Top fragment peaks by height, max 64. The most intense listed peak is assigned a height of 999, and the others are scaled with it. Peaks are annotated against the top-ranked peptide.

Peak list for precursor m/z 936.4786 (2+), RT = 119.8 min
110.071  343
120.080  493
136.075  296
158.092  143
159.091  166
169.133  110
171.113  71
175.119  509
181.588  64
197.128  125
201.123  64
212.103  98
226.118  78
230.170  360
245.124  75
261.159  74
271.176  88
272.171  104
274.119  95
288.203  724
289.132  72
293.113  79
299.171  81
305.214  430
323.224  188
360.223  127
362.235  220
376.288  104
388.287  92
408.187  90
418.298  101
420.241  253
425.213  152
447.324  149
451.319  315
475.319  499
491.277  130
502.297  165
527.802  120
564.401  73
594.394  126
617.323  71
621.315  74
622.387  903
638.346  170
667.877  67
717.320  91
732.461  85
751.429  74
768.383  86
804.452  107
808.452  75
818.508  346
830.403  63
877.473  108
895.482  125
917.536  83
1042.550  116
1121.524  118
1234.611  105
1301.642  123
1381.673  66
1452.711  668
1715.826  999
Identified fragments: 175.119 -> y1 +R, 425.213 -> y3 +YS, 717.320 -> y5 +YE, 830.403 -> y6 +L, 1121.524 -> y9 +GSF, 1234.611 -> y10 +L, 1381.673 -> y11 +F, 1452.711 -> y12 +A, 420.241 -> b1 +(+304.21)-D, 491.277 -> b2 +A, 638.346 -> b3 +F, 751.429 -> b4 +L, 808.452 -> b5 +G, 895.482 -> b6 +S, 1042.550 -> b7 +F, 158.092 -> y1-NH3, 245.124 -> y2-NH3, 408.187 -> y3-NH3, 877.473 -> b6-H2O, 120.080 -> imm F, 136.075 -> imm Y, 305.214 -> cleaved tag
Sequence: (+304.21)-DAFLGSFLYEYSR 0.99
PTMs: a TMTpro tag on the N-terminus | Monoisotopic mass: 1870.9426 Da | Backbone bonds with an ion: 10 of 12 | Protein match: Albumin (ALB, P02769) | Residues: 347-359 | Protein's organism: Bos taurus | Neutral mass: 1870.943 Da

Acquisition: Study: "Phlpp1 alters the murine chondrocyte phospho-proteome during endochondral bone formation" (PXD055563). Organism(s): Mus musculus. The sample: material: chondrocytes; extract: total protein (unenriched); fraction: 12. Digestion protease: trypsin. Analysis was carried out on Orbitrap Fusion Lumos.